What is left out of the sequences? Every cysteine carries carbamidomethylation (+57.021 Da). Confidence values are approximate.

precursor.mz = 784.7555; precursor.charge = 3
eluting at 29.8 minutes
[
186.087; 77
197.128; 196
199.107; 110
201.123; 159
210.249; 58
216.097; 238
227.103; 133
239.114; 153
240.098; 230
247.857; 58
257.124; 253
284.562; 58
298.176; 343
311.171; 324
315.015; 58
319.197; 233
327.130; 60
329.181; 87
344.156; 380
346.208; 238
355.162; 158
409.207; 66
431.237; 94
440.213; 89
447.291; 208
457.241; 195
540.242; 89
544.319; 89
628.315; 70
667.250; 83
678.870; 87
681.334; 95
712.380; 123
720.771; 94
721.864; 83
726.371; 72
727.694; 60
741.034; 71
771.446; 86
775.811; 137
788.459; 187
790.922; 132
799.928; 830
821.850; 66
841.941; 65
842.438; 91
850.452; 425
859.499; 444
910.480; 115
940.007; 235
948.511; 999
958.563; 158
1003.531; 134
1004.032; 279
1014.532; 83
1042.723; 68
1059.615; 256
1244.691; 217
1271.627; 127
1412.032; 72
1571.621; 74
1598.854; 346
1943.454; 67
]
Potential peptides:
1. ISQQPVTPEQGQTVANNIKATK | 0.99
PTMs: none | Calculated mass: 2351.2445 Da | Precursor mass error: +0.1 ppm | Intensity explained: 74% | Source protein: GTP-binding protein rho1-like protein (CTHT_0013650, G0S1H8) | Protein positions: 135-156 | Organism: Chaetomium thermophilum | Precursor neutral mass: 2351.245 Da
Explained peaks: 948.511 [y18++], 799.928 [y15++], 859.499 [y8+], 850.452 [y16++], 344.156 [int. SQQ], 1598.854 [y15+], 298.176 [int. PVT], 311.171 [b3-H2O+], 1004.032 [y19-NH3++], 1059.615 [y10+], 257.124 [int. QQ], 216.097 [int. SQ], 940.007 [y18-NH3++], 319.197 [y3+], 1244.691 [y12+], 447.291 [y4+], 197.128 [int. PV], 457.241 [b4+], 788.459 [y7+], 201.123 [b2+], 958.563 [y9+], 355.162 [int. PEQ], 1003.531 [y19-H2O++], 227.103 [int. PE], 790.922 [y15-H2O++], 199.107 [int. TP], 842.438 [y16-NH3++ isotope], 440.213 [b4-NH3+], 540.242 [int. PEQGQ], 329.181 [b3+], 186.087 [int. QG], 841.941 [y16-NH3++]

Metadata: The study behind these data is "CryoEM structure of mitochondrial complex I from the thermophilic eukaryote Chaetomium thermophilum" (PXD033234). Biological source: Thermochaetoides thermophila. The sample: material: purified mitochondrial complex I. The digesting enzyme was trypsin. How were the spectra acquired? On Orbitrap Fusion Lumos, using HCD.